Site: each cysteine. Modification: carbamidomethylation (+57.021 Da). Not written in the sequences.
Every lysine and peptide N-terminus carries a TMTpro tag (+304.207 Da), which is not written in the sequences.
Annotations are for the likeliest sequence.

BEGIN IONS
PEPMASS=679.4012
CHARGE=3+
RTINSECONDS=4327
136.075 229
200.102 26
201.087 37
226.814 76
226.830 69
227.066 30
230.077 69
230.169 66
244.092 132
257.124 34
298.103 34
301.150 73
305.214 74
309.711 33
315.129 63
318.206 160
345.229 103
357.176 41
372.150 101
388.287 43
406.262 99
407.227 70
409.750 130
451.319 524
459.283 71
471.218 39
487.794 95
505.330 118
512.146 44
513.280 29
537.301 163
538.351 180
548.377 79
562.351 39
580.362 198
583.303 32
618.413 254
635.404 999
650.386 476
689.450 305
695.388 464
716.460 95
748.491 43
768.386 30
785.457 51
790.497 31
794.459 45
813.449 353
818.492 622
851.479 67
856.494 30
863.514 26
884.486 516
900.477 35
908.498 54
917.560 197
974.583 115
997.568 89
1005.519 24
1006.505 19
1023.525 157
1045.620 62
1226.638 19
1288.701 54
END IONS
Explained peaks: y(1) at 451.319, y(2) at 538.351, y(3) at 635.404, y(3)++ at 318.206, y(4) at 748.491, y(5) at 863.514, b(1) at 406.262, b(2) at 505.330, b(3) at 618.413, b(4) at 689.450, b(5) at 818.492, b(6) at 917.560, b(7) at 974.583, b(8) at 1045.620, b(10) at 1288.701, a(5) at 790.497, internal-AQ at 200.102, internal-AE at 201.087, internal-QD at 244.092, internal-GAQ at 257.124, internal-AQD at 315.129, internal-QDI at 357.176, internal-GAQD at 372.150, intact tag at 305.214
Likeliest peptide: TVLAEVGAQDIPSK - secure
Molecular formula: C78[13C]14H156N18[15N]4O28
Precursor error: +0.4 ppm
Matched intensity: 50%
Backbone bonds with an ion: 13 of 13
Protein: GTPase HflX (hflX, Q6MIB6)

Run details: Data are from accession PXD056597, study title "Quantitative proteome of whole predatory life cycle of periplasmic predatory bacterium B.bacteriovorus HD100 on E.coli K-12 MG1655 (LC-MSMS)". Origin (species): Bdellovibrio bacteriovorus HD100. Sample details: strain: HD100 and K-12 MG1655; material: cell pellet; genotype: wild type; medium: Ca/HEPES buffer. The protease used was trypsin. The spectra were recorded on Orbitrap Fusion Lumos.